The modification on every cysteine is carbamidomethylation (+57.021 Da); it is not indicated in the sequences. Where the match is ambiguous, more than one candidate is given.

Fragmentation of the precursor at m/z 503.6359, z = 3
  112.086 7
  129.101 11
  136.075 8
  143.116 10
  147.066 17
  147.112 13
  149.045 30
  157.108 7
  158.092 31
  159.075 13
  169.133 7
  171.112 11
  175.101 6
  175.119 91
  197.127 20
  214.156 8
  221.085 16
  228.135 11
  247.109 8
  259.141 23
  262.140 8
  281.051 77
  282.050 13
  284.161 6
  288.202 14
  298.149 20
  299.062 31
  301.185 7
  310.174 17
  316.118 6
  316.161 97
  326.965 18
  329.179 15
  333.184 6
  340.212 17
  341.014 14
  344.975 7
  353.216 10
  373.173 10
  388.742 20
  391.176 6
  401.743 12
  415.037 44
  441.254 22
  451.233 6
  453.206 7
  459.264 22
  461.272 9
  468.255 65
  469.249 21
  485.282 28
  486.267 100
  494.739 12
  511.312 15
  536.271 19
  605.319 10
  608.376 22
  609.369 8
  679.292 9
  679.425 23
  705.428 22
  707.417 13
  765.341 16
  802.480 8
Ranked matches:
1. RPEKPVPPPPPVAK, probable, 90%
Elemental formula: C71H117N19O17
Theoretical neutral mass: 1507.8875 Da
Precursor mass error: -1.1 ppm
Source protein: CD2 associated protein (CD2AP, A0A3Q1ME19)
Protein positions: 543-556
Species: Bos taurus
Observed mass: 1507.886 Da
Residues whose order the peaks leave open: R1-V6, P9-A13
Peak assignments: Imm-R-17 112.086; y1-18 129.101; y1 147.112; y7^2+ 353.216; y8^2+ 401.743; y6 608.376; a6 679.425; y7 705.428; b6 707.417; y8 802.480

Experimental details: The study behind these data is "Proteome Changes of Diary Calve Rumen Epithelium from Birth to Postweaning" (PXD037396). In terms of species, the sample is from Bos taurus. Recorded for this sample: strain: Holstein; material: rumen epithelium. Digestion of the proteins employed trypsin. Which instrument and fragmentation? Q Exactive HF and HCD.